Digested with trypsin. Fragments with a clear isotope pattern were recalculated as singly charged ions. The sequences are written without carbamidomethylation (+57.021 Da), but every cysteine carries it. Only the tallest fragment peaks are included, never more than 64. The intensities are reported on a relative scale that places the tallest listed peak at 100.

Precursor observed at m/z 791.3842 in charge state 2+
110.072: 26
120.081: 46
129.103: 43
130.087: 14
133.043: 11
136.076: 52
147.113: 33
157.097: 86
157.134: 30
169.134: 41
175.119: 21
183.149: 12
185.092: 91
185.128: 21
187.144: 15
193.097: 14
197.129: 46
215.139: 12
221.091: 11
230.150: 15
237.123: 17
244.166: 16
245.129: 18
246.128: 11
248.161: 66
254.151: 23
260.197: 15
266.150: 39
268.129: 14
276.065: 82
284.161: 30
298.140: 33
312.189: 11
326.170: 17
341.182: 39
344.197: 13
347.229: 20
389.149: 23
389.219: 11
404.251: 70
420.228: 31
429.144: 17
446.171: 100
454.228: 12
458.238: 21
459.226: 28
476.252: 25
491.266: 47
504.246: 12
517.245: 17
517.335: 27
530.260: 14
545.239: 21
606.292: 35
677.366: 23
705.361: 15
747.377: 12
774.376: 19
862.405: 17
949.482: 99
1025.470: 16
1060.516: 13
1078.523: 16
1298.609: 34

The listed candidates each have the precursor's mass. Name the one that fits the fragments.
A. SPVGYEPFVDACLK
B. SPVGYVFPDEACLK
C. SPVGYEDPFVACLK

It's A: SPVGYEPFVDACLK.

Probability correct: 0.99
Fragment annotation:
120.08  imm. F
129.10  y1-H2O
130.09  y1-NH3
133.04  imm. C(cam)
136.08  imm. Y
147.11  y1
157.10  a2
185.09  b2
254.15  internal PVG
260.20  y2
266.15  b3-H2O
284.16  b3
341.18  b4
344.20  internal PFV
420.23  y3
446.17  internal VDAC
459.23  internal PFVD
476.25  a5
491.27  y4
504.25  b5
530.26  internal PFVDA
606.29  y5
705.36  y6
949.48  y8
1060.52  y9-H2O
1078.52  y9
1298.61  y11